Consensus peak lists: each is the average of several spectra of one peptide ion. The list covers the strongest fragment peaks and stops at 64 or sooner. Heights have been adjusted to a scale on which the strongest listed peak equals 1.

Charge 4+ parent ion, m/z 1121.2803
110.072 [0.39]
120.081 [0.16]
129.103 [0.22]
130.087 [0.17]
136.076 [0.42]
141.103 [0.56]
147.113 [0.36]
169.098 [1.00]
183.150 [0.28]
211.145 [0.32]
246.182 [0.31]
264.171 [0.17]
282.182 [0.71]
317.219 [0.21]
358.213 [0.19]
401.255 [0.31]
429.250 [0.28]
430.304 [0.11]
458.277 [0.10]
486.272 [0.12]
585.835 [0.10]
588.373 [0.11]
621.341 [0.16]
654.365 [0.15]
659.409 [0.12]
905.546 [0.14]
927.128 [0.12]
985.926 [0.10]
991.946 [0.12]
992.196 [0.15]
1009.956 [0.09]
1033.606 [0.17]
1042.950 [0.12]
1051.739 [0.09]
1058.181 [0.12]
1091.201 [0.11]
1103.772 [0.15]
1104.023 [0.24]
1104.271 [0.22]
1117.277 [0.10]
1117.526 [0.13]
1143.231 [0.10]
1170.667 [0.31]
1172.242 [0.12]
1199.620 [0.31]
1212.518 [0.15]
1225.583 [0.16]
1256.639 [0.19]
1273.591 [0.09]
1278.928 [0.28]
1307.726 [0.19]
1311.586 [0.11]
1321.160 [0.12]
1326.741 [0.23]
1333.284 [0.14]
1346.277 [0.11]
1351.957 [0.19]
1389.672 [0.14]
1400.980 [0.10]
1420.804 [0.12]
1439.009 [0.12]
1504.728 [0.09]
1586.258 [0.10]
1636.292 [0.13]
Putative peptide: APLFGYC[Carbamidomethyl]C[Carbamidomethyl]SGVVYTEHENPEETMYQVLHHQFVASALAVK (99%)
Modified residues: carbamidomethylation on C7 and carbamidomethylation on C8
Monoisotopic mass: 4481.0919 Da
Intensity explained: 73%
Cleavages seen: 21 of 38
Protein: 6-phospho-beta-glucosidase BglA (bglA, Q46829)
Taxon: Escherichia coli
Order not fixed by the main ion series: A1-P2, Y6-V11, T14-H16, P19-V26, F31-V32, S34-A35
Interpreted peaks: 147.113 y1; 246.182 y2; 317.219 y3; 430.304 y4; 588.373 y6; 659.409 y7; 905.546 y9; 1033.606 y10; 1170.667 y11; 585.835 y11++; 1307.726 y12; 654.365 y12++; 1420.804 y13; 1199.620 y21++; 1256.639 y22++; 1321.160 y23++; 1504.728 y26++; 1586.258 y27++; 1351.957 y35+++; 1400.980 y36+++; 169.098 b2; 282.182 b3; 429.250 b4; 486.272 b5; 1212.518 b11; 1311.586 b12; 985.926 b17++; 1042.950 b18++; 129.103 y1-H2O; 130.087 y1-NH3; 264.171 b3-H2O; 141.103 a2; 401.255 a4; 458.277 a5; 183.150 internal PL-CO; 211.145 internal PL; 358.213 internal PLF; 110.072 Imm-H; 120.081 Imm-F; 136.076 Imm-Y

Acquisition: Material from Escherichia coli was analysed. Fragmentation type: HCD.